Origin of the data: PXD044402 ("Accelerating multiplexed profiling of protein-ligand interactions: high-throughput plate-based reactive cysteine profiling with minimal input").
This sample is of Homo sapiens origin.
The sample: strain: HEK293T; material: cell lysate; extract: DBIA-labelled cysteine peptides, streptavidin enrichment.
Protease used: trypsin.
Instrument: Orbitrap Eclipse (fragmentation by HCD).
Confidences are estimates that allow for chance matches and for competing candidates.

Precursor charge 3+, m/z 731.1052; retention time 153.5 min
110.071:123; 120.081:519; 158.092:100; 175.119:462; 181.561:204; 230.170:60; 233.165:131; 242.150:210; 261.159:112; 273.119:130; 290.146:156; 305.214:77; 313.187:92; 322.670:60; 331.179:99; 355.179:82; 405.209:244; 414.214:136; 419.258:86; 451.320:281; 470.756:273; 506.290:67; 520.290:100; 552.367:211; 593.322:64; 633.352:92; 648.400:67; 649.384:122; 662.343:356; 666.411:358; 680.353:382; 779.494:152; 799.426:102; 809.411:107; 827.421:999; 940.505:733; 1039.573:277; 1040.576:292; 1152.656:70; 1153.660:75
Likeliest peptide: [TMTpro]-NSSSFLVLFLINTK[TMTpro] [99%]
Modified residues: a TMTpro tag on the N-terminus and a TMTpro tag on K14
Explained intensity: 68%
Backbone bonds with an ion: 12 of 13
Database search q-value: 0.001
Order not fixed by the main ion series: F9-L10
Annotated peaks: y1 = 451.320; y2 = 552.367; y3 = 666.411; y4 = 779.494; b1 = 419.258; b2 = 506.290; b3 = 593.322; b4 = 680.353; b5 = 827.421; b6 = 940.505; b7 = 1039.573; b8 = 1152.656; y3-H2O = 648.400; y3-NH3 = 649.384; b4-H2O = 662.343; b5-H2O = 809.411; a5 = 799.426; internal-FL-CO = 233.165; internal-FL = 261.159; Imm-F = 120.081; tag ion = 305.214; b7 iso1 = 1040.576; b8 iso1 = 1153.660